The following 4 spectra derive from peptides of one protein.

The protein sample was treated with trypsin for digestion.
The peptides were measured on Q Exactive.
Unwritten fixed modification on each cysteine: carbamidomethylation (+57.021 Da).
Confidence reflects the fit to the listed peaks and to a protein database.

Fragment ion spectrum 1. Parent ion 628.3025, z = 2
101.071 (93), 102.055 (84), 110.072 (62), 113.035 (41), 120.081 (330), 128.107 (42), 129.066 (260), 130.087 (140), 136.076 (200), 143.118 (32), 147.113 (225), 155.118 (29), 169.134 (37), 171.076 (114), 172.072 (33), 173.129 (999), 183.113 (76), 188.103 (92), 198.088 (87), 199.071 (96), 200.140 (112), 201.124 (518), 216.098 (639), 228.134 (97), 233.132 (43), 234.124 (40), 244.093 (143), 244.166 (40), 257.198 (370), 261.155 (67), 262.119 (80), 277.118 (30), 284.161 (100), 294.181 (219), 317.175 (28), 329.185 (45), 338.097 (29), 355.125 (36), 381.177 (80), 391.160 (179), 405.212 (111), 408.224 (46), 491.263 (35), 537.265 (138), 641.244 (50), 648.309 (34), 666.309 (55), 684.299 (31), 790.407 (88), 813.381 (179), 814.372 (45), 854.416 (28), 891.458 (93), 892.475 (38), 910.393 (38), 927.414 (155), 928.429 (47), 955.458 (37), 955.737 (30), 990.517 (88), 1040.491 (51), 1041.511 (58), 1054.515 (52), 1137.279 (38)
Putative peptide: TNLNFENEFK
P(correct): 0.99
Identified fragments:
101.071 93 n/a
102.055 84 imm. E
110.072 62 n/a
113.035 41 n/a
120.081 330 imm. F
128.107 42 n/a
129.066 260 n/a
130.087 140 y1-NH3
136.076 200 n/a
143.118 32 n/a
147.113 225 y1
155.118 29 n/a
169.134 37 n/a
171.076 114 n/a
172.072 33 n/a
173.129 999 n/a
183.113 76 n/a
188.103 92 a2
198.088 87 b2-H2O
199.071 96 b2-NH3
200.140 112 n/a
201.124 518 n/a
216.098 639 b2
228.134 97 n/a
233.132 43 n/a
234.124 40 n/a
244.093 143 n/a
244.166 40 n/a
257.198 370 n/a
261.155 67 n/a
262.119 80 n/a
277.118 30 n/a
284.161 100 n/a
294.181 219 y2
317.175 28 n/a
329.185 45 b3
338.097 29 n/a
355.125 36 n/a
381.177 80 n/a
391.160 179 int(NFE)
405.212 111 y3-H2O
408.224 46 n/a
491.263 35 n/a
537.265 138 y4
641.244 50 n/a
648.309 34 y5-H2O
666.309 55 y5
684.299 31 n/a
790.407 88 n/a
813.381 179 y6
814.372 45 n/a
854.416 28 n/a
891.458 93 n/a
892.475 38 n/a
910.393 38 y7-NH3
927.414 155 y7
928.429 47 n/a
955.458 37 n/a
955.737 30 n/a
990.517 88 n/a
1040.491 51 y8
1041.511 58 n/a
1054.515 52 n/a
1137.279 38 n/a

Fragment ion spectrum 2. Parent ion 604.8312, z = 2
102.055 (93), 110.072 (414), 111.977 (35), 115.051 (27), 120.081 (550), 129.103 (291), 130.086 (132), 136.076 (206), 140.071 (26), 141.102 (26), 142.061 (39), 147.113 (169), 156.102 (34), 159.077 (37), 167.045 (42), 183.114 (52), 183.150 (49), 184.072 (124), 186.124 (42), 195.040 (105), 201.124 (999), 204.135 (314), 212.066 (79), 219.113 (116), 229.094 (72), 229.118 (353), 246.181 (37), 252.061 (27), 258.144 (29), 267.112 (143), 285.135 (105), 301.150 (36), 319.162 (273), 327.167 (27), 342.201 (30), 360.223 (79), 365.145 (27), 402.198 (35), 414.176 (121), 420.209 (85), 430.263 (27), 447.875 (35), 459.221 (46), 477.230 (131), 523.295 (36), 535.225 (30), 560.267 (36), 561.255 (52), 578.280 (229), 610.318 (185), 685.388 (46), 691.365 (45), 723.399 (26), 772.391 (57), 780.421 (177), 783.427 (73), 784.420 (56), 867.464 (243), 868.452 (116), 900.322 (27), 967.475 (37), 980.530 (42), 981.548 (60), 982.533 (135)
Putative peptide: DILSGISYNVK
P(correct): 0.99
Identified fragments:
102.055 93 n/a
110.072 414 n/a
111.977 35 n/a
115.051 27 n/a
120.081 550 n/a
129.103 291 y1-H2O
130.086 132 y1-NH3
136.076 206 imm. Y
140.071 26 n/a
141.102 26 n/a
142.061 39 n/a
147.113 169 y1
156.102 34 n/a
159.077 37 n/a
167.045 42 n/a
183.114 52 n/a
183.150 49 n/a
184.072 124 n/a
186.124 42 n/a
195.040 105 n/a
201.124 999 a2
204.135 314 n/a
212.066 79 n/a
219.113 116 n/a
229.094 72 n/a
229.118 353 b2
246.181 37 y2
252.061 27 n/a
258.144 29 int(LSG)
267.112 143 n/a
285.135 105 n/a
301.150 36 n/a
319.162 273 n/a
327.167 27 n/a
342.201 30 b3
360.223 79 y3
365.145 27 int(SYN)
402.198 35 n/a
414.176 121 n/a
420.209 85 n/a
430.263 27 n/a
447.875 35 n/a
459.221 46 n/a
477.230 131 n/a
523.295 36 y4
535.225 30 n/a
560.267 36 n/a
561.255 52 n/a
578.280 229 n/a
610.318 185 y5
685.388 46 n/a
691.365 45 n/a
723.399 26 y6
772.391 57 n/a
780.421 177 y7
783.427 73 n/a
784.420 56 n/a
867.464 243 y8
868.452 116 n/a
900.322 27 n/a
967.475 37 n/a
980.530 42 y9
981.548 60 n/a
982.533 135 n/a

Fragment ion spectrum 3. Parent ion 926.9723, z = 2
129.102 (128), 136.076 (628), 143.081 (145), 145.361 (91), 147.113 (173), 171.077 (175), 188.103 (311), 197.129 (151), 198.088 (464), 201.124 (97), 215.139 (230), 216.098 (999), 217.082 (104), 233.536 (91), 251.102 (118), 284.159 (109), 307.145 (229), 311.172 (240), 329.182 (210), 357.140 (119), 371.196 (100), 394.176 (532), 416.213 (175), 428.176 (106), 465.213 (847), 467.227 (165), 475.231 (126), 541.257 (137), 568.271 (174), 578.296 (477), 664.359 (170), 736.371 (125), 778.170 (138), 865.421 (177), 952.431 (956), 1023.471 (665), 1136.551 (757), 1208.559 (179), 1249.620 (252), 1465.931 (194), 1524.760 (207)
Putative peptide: NTLSSTILASESAIASCK
P(correct): 0.99
Identified fragments:
129.102 128 y1-H2O
136.076 628 n/a
143.081 145 n/a
145.361 91 n/a
147.113 173 y1
171.077 175 n/a
188.103 311 a2
197.129 151 int(TL-H2O)
198.088 464 b2-H2O
201.124 97 int(LS)
215.139 230 int(TL)
216.098 999 b2
217.082 104 int(SE)
233.536 91 n/a
251.102 118 n/a
284.159 109 n/a
307.145 229 y2
311.172 240 b3-H2O
329.182 210 b3
357.140 119 n/a
371.196 100 n/a
394.176 532 y3
416.213 175 b4
428.176 106 n/a
465.213 847 y4
467.227 165 n/a
475.231 126 n/a
541.257 137 n/a
568.271 174 n/a
578.296 477 y5
664.359 170 n/a
736.371 125 y7
778.170 138 n/a
865.421 177 y8
952.431 956 y9
1023.471 665 y10
1136.551 757 y11
1208.559 179 n/a
1249.620 252 n/a
1465.931 194 n/a
1524.760 207 y15

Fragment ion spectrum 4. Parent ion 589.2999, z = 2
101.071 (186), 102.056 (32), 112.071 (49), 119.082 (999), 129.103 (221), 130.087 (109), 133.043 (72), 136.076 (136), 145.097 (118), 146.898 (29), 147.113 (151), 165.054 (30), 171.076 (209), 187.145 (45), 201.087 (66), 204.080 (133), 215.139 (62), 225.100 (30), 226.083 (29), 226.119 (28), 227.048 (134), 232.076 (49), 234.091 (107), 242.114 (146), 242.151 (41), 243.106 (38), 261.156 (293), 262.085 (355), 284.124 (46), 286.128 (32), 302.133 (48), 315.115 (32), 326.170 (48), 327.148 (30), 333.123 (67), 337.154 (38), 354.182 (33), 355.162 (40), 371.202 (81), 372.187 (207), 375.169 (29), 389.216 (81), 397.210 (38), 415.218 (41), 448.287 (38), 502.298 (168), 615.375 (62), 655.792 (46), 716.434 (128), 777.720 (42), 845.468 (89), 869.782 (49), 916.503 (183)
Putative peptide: TCAETLLQNK
P(correct): 0.99
Identified fragments:
101.071 186 imm. Q
102.056 32 imm. E
112.071 49 n/a
119.082 999 n/a
129.103 221 y1-H2O
130.087 109 y1-NH3
133.043 72 imm. C(cam)
136.076 136 n/a
145.097 118 n/a
146.898 29 n/a
147.113 151 y1
165.054 30 n/a
171.076 209 n/a
187.145 45 n/a
201.087 66 n/a
204.080 133 n/a
215.139 62 n/a
225.100 30 n/a
226.083 29 n/a
226.119 28 n/a
227.048 134 n/a
232.076 49 n/a
234.091 107 a2
242.114 146 n/a
242.151 41 n/a
243.106 38 n/a
261.156 293 y2
262.085 355 b2
284.124 46 int(AET-H2O)
286.128 32 n/a
302.133 48 int(AET)
315.115 32 b3-H2O
326.170 48 n/a
327.148 30 n/a
333.123 67 b3
337.154 38 n/a
354.182 33 n/a
355.162 40 n/a
371.202 81 y3-H2O
372.187 207 y3-NH3
375.169 29 n/a
389.216 81 y3
397.210 38 n/a
415.218 41 int(AETL)
448.287 38 n/a
502.298 168 y4
615.375 62 y5
655.792 46 n/a
716.434 128 y6
777.720 42 n/a
845.468 89 y7
869.782 49 n/a
916.503 183 y8

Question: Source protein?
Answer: M16 family peptidase (TPE_0403, S6A7Y6, Treponema pedis).

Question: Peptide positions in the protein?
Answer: TNLNFENEFK (790-799), DILSGISYNVK (934-944), TCAETLLQNK (961-970), NTLSSTILASESAIASCK (971-988).

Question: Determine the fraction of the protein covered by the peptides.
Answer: Sequence coverage: 49/1003 residues, 5%.